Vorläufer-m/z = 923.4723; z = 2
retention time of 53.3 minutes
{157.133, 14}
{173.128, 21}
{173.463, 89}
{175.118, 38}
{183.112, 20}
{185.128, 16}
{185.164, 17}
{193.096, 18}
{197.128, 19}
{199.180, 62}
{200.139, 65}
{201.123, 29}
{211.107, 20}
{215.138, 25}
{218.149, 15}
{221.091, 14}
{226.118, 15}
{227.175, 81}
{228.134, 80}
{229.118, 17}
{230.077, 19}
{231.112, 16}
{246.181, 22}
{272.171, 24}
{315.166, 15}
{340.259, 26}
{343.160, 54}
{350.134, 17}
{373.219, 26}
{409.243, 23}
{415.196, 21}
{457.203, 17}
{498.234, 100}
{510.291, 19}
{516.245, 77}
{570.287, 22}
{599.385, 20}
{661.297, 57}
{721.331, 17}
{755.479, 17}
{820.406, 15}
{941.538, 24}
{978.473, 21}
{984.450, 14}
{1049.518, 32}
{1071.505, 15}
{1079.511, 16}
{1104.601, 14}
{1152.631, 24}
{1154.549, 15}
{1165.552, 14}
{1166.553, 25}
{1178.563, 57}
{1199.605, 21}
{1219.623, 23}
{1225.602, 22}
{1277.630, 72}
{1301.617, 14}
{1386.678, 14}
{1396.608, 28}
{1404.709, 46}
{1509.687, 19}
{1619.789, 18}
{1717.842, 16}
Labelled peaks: y1+ (175.118); y2+ (272.171); y3+ (373.219); y5+ (599.385); y7+ (755.479); y9+ (941.538); y10+ (1104.601); y11+ (1219.623); y13+ (1404.709); b2+ (228.134); b3+ (343.160); b2-NH3+ (211.107); a2+ (200.139); a3+ (315.166); int YGE (350.134)
Suggested sequence: NLDVGQDYGEGVIITPR
Reliability: 99%
Other candidates: none close
Molecular formula: C80H128N22O28 | Calculated mass: 1844.9268 Da | Intensity explained: 26% | Backbone bonds with an ion: 11 of 16 | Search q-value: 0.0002 | Stretches of unproven order: N1-L2, G5-Q6, G9-E10, G11-V12

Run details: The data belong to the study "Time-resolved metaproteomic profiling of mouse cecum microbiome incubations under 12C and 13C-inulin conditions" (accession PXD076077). enzyme=trypsin. Instrument used: Orbitrap Fusion. Fragmentation used: HCD.